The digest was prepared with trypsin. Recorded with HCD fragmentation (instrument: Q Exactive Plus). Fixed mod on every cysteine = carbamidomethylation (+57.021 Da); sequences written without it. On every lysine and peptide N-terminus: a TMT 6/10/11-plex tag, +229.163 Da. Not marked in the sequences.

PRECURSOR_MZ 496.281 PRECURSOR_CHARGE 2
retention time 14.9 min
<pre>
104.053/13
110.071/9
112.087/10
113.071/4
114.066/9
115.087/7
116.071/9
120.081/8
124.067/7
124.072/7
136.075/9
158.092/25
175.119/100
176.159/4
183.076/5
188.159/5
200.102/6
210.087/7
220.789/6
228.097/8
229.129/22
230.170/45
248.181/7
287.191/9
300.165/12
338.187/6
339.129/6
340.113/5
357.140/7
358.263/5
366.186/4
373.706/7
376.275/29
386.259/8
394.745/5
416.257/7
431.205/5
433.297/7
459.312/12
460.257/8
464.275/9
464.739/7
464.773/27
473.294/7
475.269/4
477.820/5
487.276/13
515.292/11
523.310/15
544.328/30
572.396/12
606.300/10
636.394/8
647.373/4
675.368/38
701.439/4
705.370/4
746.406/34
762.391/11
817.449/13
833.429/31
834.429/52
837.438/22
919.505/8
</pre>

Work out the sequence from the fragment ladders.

The 2+ precursor at m/z 496.281 corresponds to a neutral mass of 990.547 Da.

Here is the y series, read from the C-terminus and starting from water plus a proton (19.018):
y1 175.119: +156.101 = R
y? 606.300: +431.181 = residues not identified by this step
y? 705.370: +99.070 = V
Intact peptide (MH+) less the final y ion: 286.18 = G with the terminal +229.16

The b series is read from the N-terminus and starts from a proton (1.007):
b1 287.191: +286.184 = G with the terminal +229.16
b2 386.259: +99.068 = V
b3 473.294: +87.035 = S
b4 544.328: +71.034 = A
b5 675.368: +131.040 = M
b6 746.406: +71.038 = A
b7 817.449: +71.043 = A
End of the b ladder to MH+ - H2O: 156.10 = R

With a calculated mass of 990.548 Da, GVSAMAAR is the matched peptide.

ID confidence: 99%
Fragment assignments: 104.053 immonium M | 112.087 immonium R-NH3 | 158.092 y1-NH3 | 175.119 y1 | 229.129 y2-NH3 | 230.170 whole tag | 287.191 b1 | 300.165 y3-NH3 | 358.263 a2 | 386.259 b2 | 431.205 y4-NH3 | 473.294 b3 | 487.276 p-H2O^2 | 544.328 b4 | 606.300 y6 | 647.373 a5 | 675.368 b5 | 705.370 y7 | 746.406 b6 | 817.449 b7